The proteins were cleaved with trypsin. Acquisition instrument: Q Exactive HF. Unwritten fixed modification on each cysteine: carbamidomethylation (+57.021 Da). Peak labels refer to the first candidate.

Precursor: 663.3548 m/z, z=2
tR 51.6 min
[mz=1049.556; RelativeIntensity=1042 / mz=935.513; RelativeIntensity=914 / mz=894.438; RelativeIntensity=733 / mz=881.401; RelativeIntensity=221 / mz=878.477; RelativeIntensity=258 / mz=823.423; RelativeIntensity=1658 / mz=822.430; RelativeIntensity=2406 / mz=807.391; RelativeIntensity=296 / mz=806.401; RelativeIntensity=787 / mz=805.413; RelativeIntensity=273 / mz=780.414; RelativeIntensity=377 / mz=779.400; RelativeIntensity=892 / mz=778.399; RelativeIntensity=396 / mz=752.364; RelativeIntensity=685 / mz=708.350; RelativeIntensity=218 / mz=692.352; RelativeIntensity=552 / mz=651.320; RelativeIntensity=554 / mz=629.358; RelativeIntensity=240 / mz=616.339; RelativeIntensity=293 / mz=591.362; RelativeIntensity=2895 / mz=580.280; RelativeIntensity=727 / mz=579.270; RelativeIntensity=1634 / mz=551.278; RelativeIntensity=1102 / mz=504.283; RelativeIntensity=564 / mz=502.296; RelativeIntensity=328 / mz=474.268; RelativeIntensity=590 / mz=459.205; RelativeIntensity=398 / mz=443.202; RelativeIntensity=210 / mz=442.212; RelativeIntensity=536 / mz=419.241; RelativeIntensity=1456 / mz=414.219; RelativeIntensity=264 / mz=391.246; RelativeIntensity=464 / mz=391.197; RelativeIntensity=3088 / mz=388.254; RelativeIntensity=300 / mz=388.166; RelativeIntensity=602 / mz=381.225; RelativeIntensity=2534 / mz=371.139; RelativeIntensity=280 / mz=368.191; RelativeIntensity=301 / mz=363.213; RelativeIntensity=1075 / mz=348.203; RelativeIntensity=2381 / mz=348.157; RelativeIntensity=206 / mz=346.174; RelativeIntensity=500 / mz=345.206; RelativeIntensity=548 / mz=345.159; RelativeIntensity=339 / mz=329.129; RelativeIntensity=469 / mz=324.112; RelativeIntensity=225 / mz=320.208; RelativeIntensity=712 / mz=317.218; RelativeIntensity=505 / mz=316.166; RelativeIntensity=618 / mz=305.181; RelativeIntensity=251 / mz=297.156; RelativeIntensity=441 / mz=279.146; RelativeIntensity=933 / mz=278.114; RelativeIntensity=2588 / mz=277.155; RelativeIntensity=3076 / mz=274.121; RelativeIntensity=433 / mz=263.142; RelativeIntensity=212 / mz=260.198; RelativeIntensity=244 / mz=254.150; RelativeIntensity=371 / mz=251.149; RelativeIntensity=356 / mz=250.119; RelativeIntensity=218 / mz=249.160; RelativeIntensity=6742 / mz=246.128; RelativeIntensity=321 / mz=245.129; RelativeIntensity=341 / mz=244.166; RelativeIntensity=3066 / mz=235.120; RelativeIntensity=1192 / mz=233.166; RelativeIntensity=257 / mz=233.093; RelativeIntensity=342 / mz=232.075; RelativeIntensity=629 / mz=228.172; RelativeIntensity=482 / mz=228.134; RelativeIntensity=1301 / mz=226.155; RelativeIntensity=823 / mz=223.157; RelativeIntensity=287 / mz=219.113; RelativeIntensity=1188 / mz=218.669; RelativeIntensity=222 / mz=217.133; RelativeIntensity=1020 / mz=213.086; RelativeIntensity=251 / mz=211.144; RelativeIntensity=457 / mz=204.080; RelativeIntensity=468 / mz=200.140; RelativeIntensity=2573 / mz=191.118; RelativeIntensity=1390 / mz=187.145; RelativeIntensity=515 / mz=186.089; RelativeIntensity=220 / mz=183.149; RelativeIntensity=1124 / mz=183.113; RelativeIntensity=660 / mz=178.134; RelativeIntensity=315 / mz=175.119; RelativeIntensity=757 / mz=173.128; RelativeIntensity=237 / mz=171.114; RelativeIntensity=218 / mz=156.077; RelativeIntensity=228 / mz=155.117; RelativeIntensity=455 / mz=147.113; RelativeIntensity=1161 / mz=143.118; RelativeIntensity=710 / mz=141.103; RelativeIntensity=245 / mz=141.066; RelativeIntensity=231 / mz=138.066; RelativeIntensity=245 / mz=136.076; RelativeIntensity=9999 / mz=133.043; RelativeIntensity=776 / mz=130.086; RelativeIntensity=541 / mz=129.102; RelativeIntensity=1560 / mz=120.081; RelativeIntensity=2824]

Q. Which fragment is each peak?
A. 147.113 (y1), 244.166 (y2), 381.225 (y3), 591.362 (y5), 822.430 (y7), 935.513 (y8), 1049.556 (y9), 277.155 (b2), 391.197 (b3), 504.283 (b4), 129.102 (y1-H2O), 130.086 (y1-NH3), 226.155 (y2-H2O), 363.213 (y3-H2O), 249.160 (a2), 183.149 (int(PI-CO)), 200.140 (int(NL-CO)), 204.080 (int(CA-CO)), 211.144 (int(PI)), 223.157 (int(IH-CO)), 228.134 (int(NL)), 232.075 (int(CA)), 235.120 (int(HP)), 246.128 (int(LC-CO)), 250.119 (int(YN-CO)), 251.149 (int(IH)), 274.121 (int(LC)), 278.114 (int(YN)), 329.129 (int(CAP)), 345.159 (int(LCA)), 348.203 (int(PIH)), 388.166 (int(NLC)), 419.241 (int(APIH)), 442.212 (int(LCAP)), 459.205 (int(NLCA)), 133.043 (imm C(cam)), 136.076 (imm Y)

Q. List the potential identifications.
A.
1. LYNLCAPIHPK (confidence 99%)
Apparently also in the isolation window: FAETVYNNAGLK (2+, m/z 663.84): 219.113 (b2), 260.198 (y2), 317.218 (y3), 348.157 (b3), 388.254 (y4), 502.296 (y5), 616.339 (y6), 779.400 (y7), 878.477 (y8)